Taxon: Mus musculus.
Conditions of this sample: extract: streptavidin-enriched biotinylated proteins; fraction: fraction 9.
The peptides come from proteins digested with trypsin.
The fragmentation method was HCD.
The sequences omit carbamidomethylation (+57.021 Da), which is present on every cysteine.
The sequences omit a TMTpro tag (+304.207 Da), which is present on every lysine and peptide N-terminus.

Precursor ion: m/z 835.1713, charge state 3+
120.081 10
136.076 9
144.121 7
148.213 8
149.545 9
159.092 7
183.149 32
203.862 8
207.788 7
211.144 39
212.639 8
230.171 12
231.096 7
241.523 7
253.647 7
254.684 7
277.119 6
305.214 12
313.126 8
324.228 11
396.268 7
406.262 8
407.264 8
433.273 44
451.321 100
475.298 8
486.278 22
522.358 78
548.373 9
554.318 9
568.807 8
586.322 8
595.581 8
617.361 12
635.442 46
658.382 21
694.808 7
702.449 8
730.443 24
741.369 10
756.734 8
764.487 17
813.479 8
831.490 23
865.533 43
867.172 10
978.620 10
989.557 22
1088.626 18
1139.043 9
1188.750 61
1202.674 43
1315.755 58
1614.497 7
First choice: QPSITTGVNIPIITELAK (prob. 0.99)
Modified residues: only the fixed ones | Chemical formula: C101[13C]14H197N23[15N]4O33 | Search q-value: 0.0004 | Protein: Calcium-activated potassium channel subunit alpha-1 (Kcnma1, Q08460) | Species: Mus musculus | Precursor neutral mass: 2502.492 Da | Order not shown by the fragments: P2-S3, T6-G7, P11-I12
Ion assignments: 183.149 is internal IP-CO | 211.144 is internal IP | 231.096 is internal TE | 305.214 is whole tag | 324.228 is internal IPI | 433.273 is b1 | 451.321 is y1 | 522.358 is y2 | 554.318 is internal PIITE | 617.361 is b3 | 635.442 is y3 | 702.449 is a4 | 730.443 is b4 | 764.487 is y4 | 813.479 is b5-H2O | 831.490 is b5 | 865.533 is y5 | 978.620 is y6 | 989.557 is b7 | 1088.626 is b8 | 1188.750 is y8 | 1202.674 is b9 | 1315.755 is b10